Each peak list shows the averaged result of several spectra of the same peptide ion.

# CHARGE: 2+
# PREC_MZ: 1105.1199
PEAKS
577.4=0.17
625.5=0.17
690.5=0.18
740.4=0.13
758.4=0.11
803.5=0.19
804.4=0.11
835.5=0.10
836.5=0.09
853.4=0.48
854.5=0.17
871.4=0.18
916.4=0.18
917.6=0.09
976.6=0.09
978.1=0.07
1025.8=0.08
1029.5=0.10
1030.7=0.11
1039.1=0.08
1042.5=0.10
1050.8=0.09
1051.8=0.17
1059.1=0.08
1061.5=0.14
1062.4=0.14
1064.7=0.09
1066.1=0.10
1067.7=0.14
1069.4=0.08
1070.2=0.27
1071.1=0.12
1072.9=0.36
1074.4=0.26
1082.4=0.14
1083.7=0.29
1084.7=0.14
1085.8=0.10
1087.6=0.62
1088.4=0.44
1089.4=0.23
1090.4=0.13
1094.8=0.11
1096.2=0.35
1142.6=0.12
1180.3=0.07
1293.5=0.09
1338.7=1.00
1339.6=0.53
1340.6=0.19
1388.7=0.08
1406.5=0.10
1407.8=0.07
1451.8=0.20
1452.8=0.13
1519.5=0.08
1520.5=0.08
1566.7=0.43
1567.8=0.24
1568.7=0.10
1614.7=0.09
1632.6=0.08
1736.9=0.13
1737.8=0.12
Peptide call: TGVGGTGIDIPVLLLLIEGDEK (confidence 99%)
PTMs: none
Formula: C99H169N23O33
Monoisotopic mass: 2208.2253 Da
Explained intensity: 50%
Bond coverage: 11 of 21
Taxon: Rattus norvegicus
Order not shown by the fragments: T1-V3, G4-T6, G7-I8, P11-V12, E18-K22
Fragment assignments:
ion	m/z
y5	577.4
y6	690.5
b9-H2O	740.4
b9	758.4
y7	803.5
y7 13C	804.4
b10-H2O	853.4
b10-H2O 13C	854.5
b10	871.4
y8	916.4
y8 13C	917.6
y19++	976.6
y9	1029.5
b12	1067.7
p-H2O++	1096.2
y10	1142.6
b14	1293.5
y12	1338.7
y12 13C	1339.6
b15-H2O	1388.7
y13	1451.8
y13 13C	1452.8
y14	1566.7
y14 13C	1567.8
y16	1736.9
y16 13C	1737.8

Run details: In terms of species, the sample is from Rattus norvegicus. The fragments were produced by CID. The fragment scans are low resolution (about ±0.5 m/z).